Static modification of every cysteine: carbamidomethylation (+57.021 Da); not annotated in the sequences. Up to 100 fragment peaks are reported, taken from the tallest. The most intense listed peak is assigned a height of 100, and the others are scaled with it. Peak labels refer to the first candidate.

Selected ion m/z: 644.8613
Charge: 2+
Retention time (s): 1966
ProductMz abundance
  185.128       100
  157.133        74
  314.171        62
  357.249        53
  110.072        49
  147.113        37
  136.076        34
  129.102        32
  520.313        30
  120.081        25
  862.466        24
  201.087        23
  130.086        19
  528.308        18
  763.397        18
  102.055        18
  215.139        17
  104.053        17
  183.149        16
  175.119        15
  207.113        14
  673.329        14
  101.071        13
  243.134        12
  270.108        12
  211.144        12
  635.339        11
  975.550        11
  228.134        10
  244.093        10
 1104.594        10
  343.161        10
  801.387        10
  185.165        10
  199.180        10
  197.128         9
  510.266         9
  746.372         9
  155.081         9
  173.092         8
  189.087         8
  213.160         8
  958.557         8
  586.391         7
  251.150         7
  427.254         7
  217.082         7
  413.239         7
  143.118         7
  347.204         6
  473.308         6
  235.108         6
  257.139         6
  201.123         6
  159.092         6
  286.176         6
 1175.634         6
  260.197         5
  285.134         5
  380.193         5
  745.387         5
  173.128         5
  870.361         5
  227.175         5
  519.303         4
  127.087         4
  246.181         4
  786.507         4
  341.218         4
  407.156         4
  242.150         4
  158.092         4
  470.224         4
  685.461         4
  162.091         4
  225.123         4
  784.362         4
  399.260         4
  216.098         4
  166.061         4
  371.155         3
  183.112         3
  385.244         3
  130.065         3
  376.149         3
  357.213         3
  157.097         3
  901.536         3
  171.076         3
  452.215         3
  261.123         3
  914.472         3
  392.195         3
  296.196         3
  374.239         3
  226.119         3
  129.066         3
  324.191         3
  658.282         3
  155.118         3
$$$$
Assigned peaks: 147.113 (y1 +K), 260.197 (y2 +I), 357.249 (y3 +P), 520.313 (y4 +Y), 635.339 (y5 +D), 763.397 (y6 +Q), 862.466 (y7 +V), 975.550 (y8 +L), 1104.594 (y9 +E), 1175.634 (y10 +A), 185.128 (b2 +IA), 314.171 (b3 +E), 427.254 (b4 +L), 129.102 (y1-H2O), 130.086 (y1-NH3), 745.387 (y6-H2O), 746.372 (y6-NH3), 157.133 (a2), 286.176 (a3), 399.260 (a4), 173.092 (int(AE-CO)), 183.149 (int(PI-CO)), 185.165 (int(LV-CO)), 201.087 (int(AE)), 211.144 (int(PI)), 213.160 (int(LV)), 215.139 (int(EL-CO)), 216.098 (int(QD-CO)), 225.123 (int(EL-H2O)), 228.134 (int(VQ)), 243.134 (int(EL)), 244.093 (int(QD)), 261.123 (int(YP)), 341.218 (int(LVQ)), 343.161 (int(VQD)), 376.149 (int(DYP)), 407.156 (int(QDY)), 413.239 (int(AELV)), 101.071 (Imm-Q), 102.055 (Imm-E), 136.076 (Imm-Y)
Peptide: IAELVQDYPIK
Match probability: 0.99
Elemental formula: C60H97N13O18; Error: +0.5 ppm; Order taken from the database: none
Likely co-fragmented peptide: FSPGDTVIVQVK (2+, m/z 645.36): 235.108 (b2), 246.181 (y2), 374.239 (y3), 473.308 (y4), 586.391 (y5), 685.461 (y6), 786.507 (y7), 901.536 (y8), 958.557 (y9)

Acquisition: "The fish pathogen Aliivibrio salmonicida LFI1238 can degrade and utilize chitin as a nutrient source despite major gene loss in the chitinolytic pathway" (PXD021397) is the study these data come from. This sample is of Aliivibrio salmonicida LFI1238 origin. Sample conditions: strain: LFI1238; medium: minimal medium with 1% beta-chitin as sole carbon source; time: mid-exponential phase. The protein sample was treated with trypsin for digestion. The peptide ions were fragmented by HCD; the mass spectrometer was Q Exactive.